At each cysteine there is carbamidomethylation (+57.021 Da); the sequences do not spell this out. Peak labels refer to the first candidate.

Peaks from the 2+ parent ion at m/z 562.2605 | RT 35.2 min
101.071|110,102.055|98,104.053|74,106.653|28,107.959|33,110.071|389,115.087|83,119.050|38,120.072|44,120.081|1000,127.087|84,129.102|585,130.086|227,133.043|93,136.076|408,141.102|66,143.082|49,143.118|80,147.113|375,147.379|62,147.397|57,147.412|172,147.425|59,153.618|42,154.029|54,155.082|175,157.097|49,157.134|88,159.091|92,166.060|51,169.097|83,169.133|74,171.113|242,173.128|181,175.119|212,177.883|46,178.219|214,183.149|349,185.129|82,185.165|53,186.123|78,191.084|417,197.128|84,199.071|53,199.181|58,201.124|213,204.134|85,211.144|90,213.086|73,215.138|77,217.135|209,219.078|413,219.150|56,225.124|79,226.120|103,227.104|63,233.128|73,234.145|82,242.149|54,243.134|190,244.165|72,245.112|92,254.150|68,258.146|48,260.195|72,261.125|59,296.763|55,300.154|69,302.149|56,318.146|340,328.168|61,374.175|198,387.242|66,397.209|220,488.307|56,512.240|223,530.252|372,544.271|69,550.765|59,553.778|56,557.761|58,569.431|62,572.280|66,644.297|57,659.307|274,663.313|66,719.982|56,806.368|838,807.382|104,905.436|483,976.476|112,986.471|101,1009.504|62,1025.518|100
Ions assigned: y1 +K (147.113) | y2 +S (234.145) | y3 +Y (397.209) | y4 +D (512.240) | y5 +F (659.307) | y6 +F (806.368) | y7 +V (905.436) | y8 +A (976.476) | b2 +M(ox)A (219.078) | b3 +V (318.146) | y1-H2O (129.102) | y1-NH3 (130.086) | b2-CH4SO (155.082) | b3-CH4SO (254.150) | b6-CH4SO (663.313) | a2 (191.084) | parent-CH4SO 2+ (530.252) | internal AV-CO (143.118) | internal AV (171.113) | M immonium (104.053) | F immonium (120.081) | Y immonium (136.076) | y6 iso1 (807.382)
Candidate sequences:
1. M(ox)AVFFDYSK (0.99)
Elemental formula: C53H74N10O15S | Calculated mass: 1122.5056 Da | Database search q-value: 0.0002 | Observed mass: 1122.506 Da | Termini: one end was not made by the enzyme | Stretches of unproven order: none

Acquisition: Recorded for this sample: run type: standard; material: synthetic tryptic peptide pool. MS2 spectra: HCD, acquired on Orbitrap Fusion ETD. These are synthetic peptides, not a digest.